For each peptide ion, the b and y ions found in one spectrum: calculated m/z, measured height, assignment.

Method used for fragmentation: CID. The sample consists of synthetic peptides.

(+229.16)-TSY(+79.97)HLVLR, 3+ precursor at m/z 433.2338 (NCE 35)
#1 m/z=175.119; rel_int=110; ann=y1
#2 m/z=250.681; rel_int=20; ann=y4(2+)
#3 m/z=288.203; rel_int=190; ann=y2
#4 m/z=319.211; rel_int=190; ann=y5(2+)
#5 m/z=331.218; rel_int=10; ann=b1
#6 m/z=387.271; rel_int=709; ann=y3
#7 m/z=399.673; rel_int=999; ann=b4(2+)
#8 m/z=418.250; rel_int=100; ann=b2
#9 m/z=440.726; rel_int=10; ann=y6(2+)
#10 m/z=456.215; rel_int=400; ann=b5(2+)
#11 m/z=484.242; rel_int=30; ann=y7(2+)
#12 m/z=500.355; rel_int=709; ann=y4
#13 m/z=505.749; rel_int=260; ann=b6(2+)
#14 m/z=562.291; rel_int=70; ann=b7(2+)
#15 m/z=637.414; rel_int=30; ann=y5
#16 m/z=661.280; rel_int=70; ann=b3
#17 m/z=798.339; rel_int=110; ann=b4

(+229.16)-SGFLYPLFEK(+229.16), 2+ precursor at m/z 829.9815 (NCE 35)
#1 m/z=317.202; rel_int=30; ann=b1
#2 m/z=374.224; rel_int=60; ann=b2
#3 m/z=376.276; rel_int=150; ann=y1
#4 m/z=505.318; rel_int=100; ann=y2
#5 m/z=521.292; rel_int=340; ann=b3
#6 m/z=634.376; rel_int=500; ann=b4
#7 m/z=652.387; rel_int=160; ann=y3
#8 m/z=765.471; rel_int=50; ann=y4
#9 m/z=797.440; rel_int=619; ann=b5
#10 m/z=862.524; rel_int=999; ann=y5
#11 m/z=894.492; rel_int=20; ann=b6
#12 m/z=1007.576; rel_int=100; ann=b7
#13 m/z=1025.587; rel_int=380; ann=y6
#14 m/z=1138.671; rel_int=150; ann=y7
#15 m/z=1154.645; rel_int=70; ann=b8
#16 m/z=1283.687; rel_int=120; ann=b9
#17 m/z=1285.739; rel_int=40; ann=y8
#18 m/z=1342.761; rel_int=70; ann=y9

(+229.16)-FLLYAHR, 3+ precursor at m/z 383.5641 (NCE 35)
#1 m/z=156.593; rel_int=80; ann=y2(2+)
#2 m/z=175.119; rel_int=270; ann=y1
#3 m/z=192.111; rel_int=90; ann=y3(2+)
#4 m/z=273.643; rel_int=629; ann=y4(2+)
#5 m/z=312.178; rel_int=340; ann=y2
#6 m/z=330.185; rel_int=120; ann=y5(2+)
#7 m/z=377.239; rel_int=110; ann=b1
#8 m/z=487.787; rel_int=50; ann=b6(2+)
#9 m/z=490.323; rel_int=849; ann=b2
#10 m/z=546.278; rel_int=789; ann=y4
#11 m/z=603.407; rel_int=999; ann=b3
#12 m/z=659.362; rel_int=30; ann=y5
#13 m/z=766.470; rel_int=140; ann=b4
#14 m/z=837.507; rel_int=30; ann=b5

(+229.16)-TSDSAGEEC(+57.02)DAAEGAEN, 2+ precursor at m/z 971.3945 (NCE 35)
#1 m/z=331.218; rel_int=13; ann=b1
#2 m/z=333.140; rel_int=51; ann=y3
#3 m/z=390.162; rel_int=265; ann=y4
#4 m/z=418.250; rel_int=89; ann=b2
#5 m/z=519.205; rel_int=544; ann=y5
#6 m/z=533.277; rel_int=101; ann=b3
#7 m/z=590.242; rel_int=480; ann=y6
#8 m/z=620.309; rel_int=228; ann=b4
#9 m/z=661.279; rel_int=114; ann=y7
#10 m/z=691.346; rel_int=480; ann=b5
#11 m/z=748.367; rel_int=253; ann=b6
#12 m/z=776.306; rel_int=405; ann=y8
#13 m/z=877.410; rel_int=695; ann=b7
#14 m/z=936.336; rel_int=531; ann=y9
#15 m/z=1006.453; rel_int=443; ann=b8
#16 m/z=1065.379; rel_int=430; ann=y10
#17 m/z=1166.483; rel_int=152; ann=b9
#18 m/z=1194.422; rel_int=89; ann=y11
#19 m/z=1251.443; rel_int=152; ann=y12
#20 m/z=1281.510; rel_int=164; ann=b10
#21 m/z=1322.480; rel_int=139; ann=y13
#22 m/z=1352.547; rel_int=911; ann=b11
#23 m/z=1409.512; rel_int=76; ann=y14
#24 m/z=1423.584; rel_int=999; ann=b12
#25 m/z=1524.539; rel_int=25; ann=y15
#26 m/z=1552.627; rel_int=809; ann=b13
#27 m/z=1609.649; rel_int=139; ann=b14
#28 m/z=1611.571; rel_int=76; ann=y16
#29 m/z=1680.686; rel_int=556; ann=b15
#30 m/z=1809.728; rel_int=13; ann=b16

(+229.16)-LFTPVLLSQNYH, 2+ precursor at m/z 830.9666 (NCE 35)
#1 m/z=319.140; rel_int=90; ann=y2
#2 m/z=343.254; rel_int=310; ann=b1
#3 m/z=381.182; rel_int=20; ann=y6(2+)
#4 m/z=433.183; rel_int=130; ann=y3
#5 m/z=487.259; rel_int=80; ann=y8(2+)
#6 m/z=490.323; rel_int=190; ann=b2
#7 m/z=535.785; rel_int=10; ann=y9(2+)
#8 m/z=561.242; rel_int=70; ann=y4
#9 m/z=586.309; rel_int=160; ann=y10(2+)
#10 m/z=591.370; rel_int=460; ann=b3
#11 m/z=648.274; rel_int=480; ann=y5
#12 m/z=659.843; rel_int=120; ann=y11(2+)
#13 m/z=688.423; rel_int=50; ann=b4
#14 m/z=761.358; rel_int=200; ann=y6
#15 m/z=787.492; rel_int=999; ann=b5
#16 m/z=874.442; rel_int=290; ann=y7
#17 m/z=900.576; rel_int=749; ann=b6
#18 m/z=973.510; rel_int=30; ann=y8
#19 m/z=1013.660; rel_int=969; ann=b7
#20 m/z=1070.563; rel_int=350; ann=y9
#21 m/z=1100.692; rel_int=310; ann=b8
#22 m/z=1171.611; rel_int=140; ann=y10
#23 m/z=1228.750; rel_int=180; ann=b9
#24 m/z=1318.679; rel_int=170; ann=y11
#25 m/z=1342.793; rel_int=380; ann=b10
#26 m/z=1505.857; rel_int=799; ann=b11

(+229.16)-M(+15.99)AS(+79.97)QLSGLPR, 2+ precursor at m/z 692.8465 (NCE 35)
#1 m/z=272.172; rel_int=849; ann=y2
#2 m/z=321.700; rel_int=20; ann=y6(2+)
#3 m/z=377.206; rel_int=559; ann=b1
#4 m/z=385.256; rel_int=140; ann=y3
#5 m/z=385.730; rel_int=200; ann=y7(2+)
#6 m/z=442.277; rel_int=649; ann=y4
#7 m/z=448.243; rel_int=140; ann=b2
#8 m/z=469.229; rel_int=50; ann=y8(2+)
#9 m/z=504.747; rel_int=170; ann=y9(2+)
#10 m/z=529.309; rel_int=739; ann=y5
#11 m/z=615.241; rel_int=390; ann=b3
#12 m/z=642.393; rel_int=819; ann=y6
#13 m/z=743.300; rel_int=110; ann=b4
#14 m/z=770.452; rel_int=999; ann=y7
#15 m/z=856.384; rel_int=340; ann=b5
#16 m/z=937.450; rel_int=190; ann=y8
#17 m/z=943.416; rel_int=290; ann=b6
#18 m/z=1000.437; rel_int=130; ann=b7
#19 m/z=1008.487; rel_int=799; ann=y9
#20 m/z=1113.521; rel_int=959; ann=b8
#21 m/z=1210.574; rel_int=370; ann=b9

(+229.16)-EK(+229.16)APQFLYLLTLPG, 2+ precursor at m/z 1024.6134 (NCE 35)
#1 m/z=636.889; rel_int=100; ann=b7(2+)
#2 m/z=718.421; rel_int=200; ann=b8(2+)
#3 m/z=774.963; rel_int=999; ann=b9(2+)
#4 m/z=882.029; rel_int=899; ann=b11(2+)
#5 m/z=938.571; rel_int=300; ann=b12(2+)

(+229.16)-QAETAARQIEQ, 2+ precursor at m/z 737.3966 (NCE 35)
#1 m/z=358.229; rel_int=533; ann=b1
#2 m/z=429.266; rel_int=266; ann=b2
#3 m/z=479.269; rel_int=533; ann=b7(2+)
#4 m/z=517.262; rel_int=33; ann=y4
#5 m/z=523.267; rel_int=33; ann=y9(2+)
#6 m/z=543.299; rel_int=300; ann=b8(2+)
#7 m/z=558.308; rel_int=633; ann=b3
#8 m/z=599.841; rel_int=133; ann=b9(2+)
#9 m/z=659.356; rel_int=533; ann=b4
#10 m/z=664.362; rel_int=100; ann=b10(2+)
#11 m/z=673.363; rel_int=999; ann=y5
#12 m/z=730.393; rel_int=166; ann=b5
#13 m/z=744.400; rel_int=100; ann=y6
#14 m/z=801.430; rel_int=500; ann=b6
#15 m/z=815.437; rel_int=300; ann=y7
#16 m/z=916.485; rel_int=599; ann=y8
#17 m/z=957.531; rel_int=200; ann=b7
#18 m/z=1045.527; rel_int=300; ann=y9
#19 m/z=1116.564; rel_int=766; ann=y10
#20 m/z=1198.674; rel_int=67; ann=b9

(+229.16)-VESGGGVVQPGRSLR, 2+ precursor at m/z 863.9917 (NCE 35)
#1 m/z=288.203; rel_int=30; ann=y2
#2 m/z=329.239; rel_int=200; ann=b1
#3 m/z=375.235; rel_int=80; ann=y3
#4 m/z=458.281; rel_int=500; ann=b2
#5 m/z=531.336; rel_int=20; ann=y4
#6 m/z=545.313; rel_int=170; ann=b3
#7 m/z=563.328; rel_int=10; ann=y11(2+)
#8 m/z=588.358; rel_int=30; ann=y5
#9 m/z=591.839; rel_int=70; ann=y12(2+)
#10 m/z=602.335; rel_int=110; ann=b4
#11 m/z=635.355; rel_int=999; ann=y13(2+)
#12 m/z=659.356; rel_int=120; ann=b5
#13 m/z=676.878; rel_int=100; ann=b12(2+)
#14 m/z=685.410; rel_int=380; ann=y6
#15 m/z=699.876; rel_int=60; ann=y14(2+)
#16 m/z=716.378; rel_int=180; ann=b6
#17 m/z=720.394; rel_int=180; ann=b13(2+)
#18 m/z=776.936; rel_int=549; ann=b14(2+)
#19 m/z=813.469; rel_int=110; ann=y7
#20 m/z=815.446; rel_int=380; ann=b7
#21 m/z=912.537; rel_int=140; ann=y8
#22 m/z=914.514; rel_int=569; ann=b8
#23 m/z=1011.606; rel_int=30; ann=y9
#24 m/z=1042.573; rel_int=869; ann=b9
#25 m/z=1068.627; rel_int=70; ann=y10
#26 m/z=1125.649; rel_int=50; ann=y11
#27 m/z=1182.670; rel_int=100; ann=y12
#28 m/z=1196.647; rel_int=30; ann=b11
#29 m/z=1269.702; rel_int=310; ann=y13
#30 m/z=1352.748; rel_int=100; ann=b12
#31 m/z=1398.745; rel_int=80; ann=y14
#32 m/z=1439.780; rel_int=30; ann=b13
#33 m/z=1552.865; rel_int=340; ann=b14